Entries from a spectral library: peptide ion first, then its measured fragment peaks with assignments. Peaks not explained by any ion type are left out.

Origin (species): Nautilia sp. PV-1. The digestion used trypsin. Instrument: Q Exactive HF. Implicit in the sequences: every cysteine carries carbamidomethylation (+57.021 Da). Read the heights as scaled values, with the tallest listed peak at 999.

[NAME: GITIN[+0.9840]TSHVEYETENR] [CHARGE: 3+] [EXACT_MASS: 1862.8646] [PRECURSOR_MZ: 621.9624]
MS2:
110.071:83 <imm H>
136.075:64 <imm Y>
143.118:999 <a2>
171.113:184 <b2>
187.144:494 <internal-IT-28>
215.139:195 <internal-IT>
254.149:63 <b3-18>
272.160:76 <b3>
289.162:194 <y2>
441.173:71 <internal-N[+0.9840]TSH>
519.252:183 <y4>
588.763:50 <y9^2>
648.295:201 <y5>
682.805:74 <y11^2>
740.321:416 <y12^2>
796.860:193 <y13^2>
811.355:199 <y6>
847.383:259 <y14^2>
922.389:73 <y7-18>
940.399:389 <y7>
1039.469:342 <y8>
1176.521:60 <y9>
1263.549:60 <y10>
Reliability: 99%